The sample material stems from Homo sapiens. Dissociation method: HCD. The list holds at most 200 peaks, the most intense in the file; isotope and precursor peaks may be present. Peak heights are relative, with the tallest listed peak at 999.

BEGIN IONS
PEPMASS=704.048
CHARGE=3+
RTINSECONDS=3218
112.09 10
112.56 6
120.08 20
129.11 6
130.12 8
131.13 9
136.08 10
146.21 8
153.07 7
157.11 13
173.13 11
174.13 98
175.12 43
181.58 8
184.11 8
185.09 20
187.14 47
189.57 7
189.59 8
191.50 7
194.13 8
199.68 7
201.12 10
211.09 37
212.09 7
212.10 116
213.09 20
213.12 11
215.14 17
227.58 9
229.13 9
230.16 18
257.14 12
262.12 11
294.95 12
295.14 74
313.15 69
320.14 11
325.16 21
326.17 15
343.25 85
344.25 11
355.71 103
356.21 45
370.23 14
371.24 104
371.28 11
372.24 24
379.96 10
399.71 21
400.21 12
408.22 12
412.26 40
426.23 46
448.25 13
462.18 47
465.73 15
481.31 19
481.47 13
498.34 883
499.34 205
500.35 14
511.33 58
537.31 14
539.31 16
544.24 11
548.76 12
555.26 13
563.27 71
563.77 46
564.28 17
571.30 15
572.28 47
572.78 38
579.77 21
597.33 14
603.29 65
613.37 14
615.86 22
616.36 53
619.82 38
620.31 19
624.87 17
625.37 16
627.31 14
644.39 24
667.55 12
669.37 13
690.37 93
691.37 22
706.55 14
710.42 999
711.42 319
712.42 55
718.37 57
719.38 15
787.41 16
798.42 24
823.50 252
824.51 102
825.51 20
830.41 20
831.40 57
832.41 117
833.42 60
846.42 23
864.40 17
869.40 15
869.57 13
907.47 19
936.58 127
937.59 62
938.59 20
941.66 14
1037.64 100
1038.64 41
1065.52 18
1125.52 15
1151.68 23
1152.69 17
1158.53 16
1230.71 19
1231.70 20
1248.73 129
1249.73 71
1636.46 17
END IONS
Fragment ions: 112.09 Imm-R-17, 120.08 Imm-F, 129.11 Imm-R, 157.11 y1-18, 175.12 y1, 184.11 PN-28 internal, 185.09 N(deam)P-28 internal, 187.14 TI-28 internal, 212.10 PN internal, 213.09 N(deam)P internal, 213.12 b2-17, 215.14 TI internal, 295.14 PNT-18 internal, 313.15 PNT internal, 326.17 LPD internal, 355.71 y6^2+, 356.21 y6^2+ isotope, 412.26 y7^2+, 426.23 PNTL internal, 481.31 y4-17, 498.34 y4, 499.34 y4 isotope, 500.35 y4 2nd isotope, 613.37 y5, 615.86 y11-18^2+, 616.36 y11-17^2+, 624.87 y11^2+, 625.37 y11^2+ isotope, 710.42 y6, 711.42 y6 isotope, 712.42 y6 2nd isotope, 823.50 y7, 824.51 y7 isotope, 825.51 y7 2nd isotope, 846.42 b15-18^2+, 936.58 y8, 937.59 y8 isotope, 938.59 y8 2nd isotope, 1037.64 y9, 1038.64 y9 isotope, 1151.68 y10, 1231.70 y11-17, 1248.73 y11, 1249.73 y11 isotope
ID: KTIPC(cam)FN(deam)PNTLLPDPLLR
ID confidence: 98%
PTMs: carbamidomethylation on C5 and deamidation on N7; Chemical formula: C96H156N24O27S; Intensity explained: 68%; Backbone bonds with an ion: 9 of 17; Species: Homo sapiens; Precursor neutral mass: 2109.122 Da; Stretches of unproven order: K1-N7, P15-L17